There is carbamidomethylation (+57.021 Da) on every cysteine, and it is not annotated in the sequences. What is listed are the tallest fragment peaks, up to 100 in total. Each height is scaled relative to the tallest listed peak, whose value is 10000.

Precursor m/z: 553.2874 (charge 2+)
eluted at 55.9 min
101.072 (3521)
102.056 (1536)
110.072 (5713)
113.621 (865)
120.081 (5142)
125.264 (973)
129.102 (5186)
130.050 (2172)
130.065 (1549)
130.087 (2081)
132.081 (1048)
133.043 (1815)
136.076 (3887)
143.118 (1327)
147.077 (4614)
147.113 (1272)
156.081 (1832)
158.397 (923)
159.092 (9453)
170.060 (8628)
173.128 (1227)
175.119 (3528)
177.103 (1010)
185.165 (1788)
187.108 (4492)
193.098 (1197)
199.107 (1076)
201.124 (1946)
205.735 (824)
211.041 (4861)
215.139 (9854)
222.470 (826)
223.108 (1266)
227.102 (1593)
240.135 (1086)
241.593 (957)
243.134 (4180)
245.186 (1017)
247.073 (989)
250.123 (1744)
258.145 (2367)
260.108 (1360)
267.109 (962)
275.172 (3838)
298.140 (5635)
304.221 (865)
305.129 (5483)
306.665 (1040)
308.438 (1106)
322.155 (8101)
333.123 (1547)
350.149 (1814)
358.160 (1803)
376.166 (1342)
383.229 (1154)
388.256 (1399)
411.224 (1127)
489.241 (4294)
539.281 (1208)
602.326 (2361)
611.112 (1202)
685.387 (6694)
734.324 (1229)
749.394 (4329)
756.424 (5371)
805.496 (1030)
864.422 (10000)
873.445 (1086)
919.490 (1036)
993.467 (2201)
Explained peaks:
101.072 immonium Q
102.056 immonium E
129.102 y1-H2O
130.087 y1-NH3
136.076 immonium Y
147.113 y1
159.092 immonium W
258.145 y2-NH3
275.172 y2
298.140 int(APE)
322.155 a2
350.149 b2
388.256 y3
411.224 int(PEAL)
539.281 int(PEALQ)
685.387 y6
756.424 y7
919.490 y8
Top candidate: WYAPEALQK [99%]
Modifications: none
Chemical formula: C53H76N12O14
Matched intensity: 34%
Bond coverage: 6 of 8
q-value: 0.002
Organism: Homo sapiens
Order not shown by the fragments: P4-A6

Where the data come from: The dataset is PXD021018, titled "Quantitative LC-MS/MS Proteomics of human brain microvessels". The biological source of the sample is Homo sapiens. Recorded for this sample: material: brain microvessels; extract: tryptic peptides (FASP). Protease used: trypsin. The spectra come from Q Exactive HF, and fragmentation was by HCD.